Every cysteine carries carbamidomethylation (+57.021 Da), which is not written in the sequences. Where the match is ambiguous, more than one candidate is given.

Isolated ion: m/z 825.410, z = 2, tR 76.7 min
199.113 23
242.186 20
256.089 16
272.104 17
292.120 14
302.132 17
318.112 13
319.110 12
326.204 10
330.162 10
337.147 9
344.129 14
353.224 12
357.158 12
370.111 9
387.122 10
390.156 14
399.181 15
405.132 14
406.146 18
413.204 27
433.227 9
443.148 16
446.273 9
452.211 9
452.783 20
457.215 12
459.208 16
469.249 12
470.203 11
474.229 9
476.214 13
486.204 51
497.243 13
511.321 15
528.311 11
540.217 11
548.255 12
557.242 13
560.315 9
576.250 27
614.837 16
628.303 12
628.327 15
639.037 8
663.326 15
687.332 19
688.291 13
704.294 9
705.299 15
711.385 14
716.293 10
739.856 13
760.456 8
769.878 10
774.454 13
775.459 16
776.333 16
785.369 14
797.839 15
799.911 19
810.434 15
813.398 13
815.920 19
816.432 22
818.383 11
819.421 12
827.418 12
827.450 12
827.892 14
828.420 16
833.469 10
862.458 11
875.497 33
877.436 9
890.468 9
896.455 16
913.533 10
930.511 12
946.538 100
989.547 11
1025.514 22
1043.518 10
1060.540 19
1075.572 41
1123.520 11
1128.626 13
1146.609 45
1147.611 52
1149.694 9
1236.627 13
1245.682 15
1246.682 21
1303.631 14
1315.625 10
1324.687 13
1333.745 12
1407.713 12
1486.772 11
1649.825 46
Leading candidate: MGESVAEATITNWLK [firm, 99%]
Modifications: none | Chemical formula: C72H116N18O24S | Calculated monoisotopic mass: 1648.8131 Da | Cleavages seen: 9 of 14 | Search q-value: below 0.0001 | Measured neutral mass: 1648.805 Da | Order not fixed by the main ion series: M1-E3, I10-T11, W13-K15
Fragment annotation:
- y3, 446.273
- y4, 560.315
- y6, 774.454
- y7, 875.497
- y8, 946.538
- y9, 1075.572
- y10, 1146.609
- y11, 1245.682
- b3, 318.112
- b7, 704.294
- y2-H2O, 242.186
- y10-H2O, 1128.626
- y11-NH3++, 614.837
- b5-H2O, 486.204
- b6-H2O, 557.242
- precursor, 1649.825
- internal-EAT, 302.132
- y10 13C, 1147.611
- y11 13C, 1246.682

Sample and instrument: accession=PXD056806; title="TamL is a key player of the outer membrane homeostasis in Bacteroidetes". Species: Flavobacterium johnsoniae. The proteins were cleaved with trypsin. Spectra from timsTOF Pro.